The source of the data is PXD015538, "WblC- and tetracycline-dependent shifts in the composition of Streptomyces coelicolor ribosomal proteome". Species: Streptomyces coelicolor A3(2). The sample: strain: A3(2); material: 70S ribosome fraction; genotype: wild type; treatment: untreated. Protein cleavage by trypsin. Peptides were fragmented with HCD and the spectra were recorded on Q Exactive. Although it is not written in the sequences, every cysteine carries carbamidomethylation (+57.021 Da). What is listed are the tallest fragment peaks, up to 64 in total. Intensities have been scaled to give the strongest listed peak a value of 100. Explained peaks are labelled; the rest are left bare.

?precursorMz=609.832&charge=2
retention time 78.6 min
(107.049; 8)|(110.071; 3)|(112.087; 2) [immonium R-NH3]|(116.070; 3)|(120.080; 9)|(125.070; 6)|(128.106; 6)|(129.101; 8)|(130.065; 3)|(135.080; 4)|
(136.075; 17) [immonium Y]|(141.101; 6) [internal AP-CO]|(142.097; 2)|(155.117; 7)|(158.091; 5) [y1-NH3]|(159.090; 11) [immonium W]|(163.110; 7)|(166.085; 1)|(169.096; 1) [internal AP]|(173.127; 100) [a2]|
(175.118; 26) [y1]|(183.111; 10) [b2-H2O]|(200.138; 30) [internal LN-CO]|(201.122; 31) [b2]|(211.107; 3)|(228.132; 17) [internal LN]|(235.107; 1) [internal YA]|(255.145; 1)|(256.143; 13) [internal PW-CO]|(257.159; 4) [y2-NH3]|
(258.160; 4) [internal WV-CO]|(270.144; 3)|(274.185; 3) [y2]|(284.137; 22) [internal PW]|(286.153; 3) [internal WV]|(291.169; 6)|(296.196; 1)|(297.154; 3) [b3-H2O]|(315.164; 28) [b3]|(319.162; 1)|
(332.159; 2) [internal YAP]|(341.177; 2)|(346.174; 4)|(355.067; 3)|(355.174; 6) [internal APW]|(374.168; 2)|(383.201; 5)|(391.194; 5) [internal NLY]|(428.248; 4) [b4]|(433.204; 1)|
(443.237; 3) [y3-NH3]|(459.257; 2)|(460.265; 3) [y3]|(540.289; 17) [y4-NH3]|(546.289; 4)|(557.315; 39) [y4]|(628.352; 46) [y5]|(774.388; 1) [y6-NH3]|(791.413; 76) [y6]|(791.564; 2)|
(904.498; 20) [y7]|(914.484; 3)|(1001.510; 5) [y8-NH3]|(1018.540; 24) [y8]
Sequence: SLNLYAPWVR, probability 99%
Molecular formula: C58H87N15O14; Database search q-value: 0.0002; Protein: Exopolysaccharide phosphotransferase SCO2594 (SCO2594, Q9L1I2); Location: 338-347; Protein's organism: Streptomyces coelicolor; Neutral mass: 1217.649 Da; Residues whose order the peaks leave open: S1-L2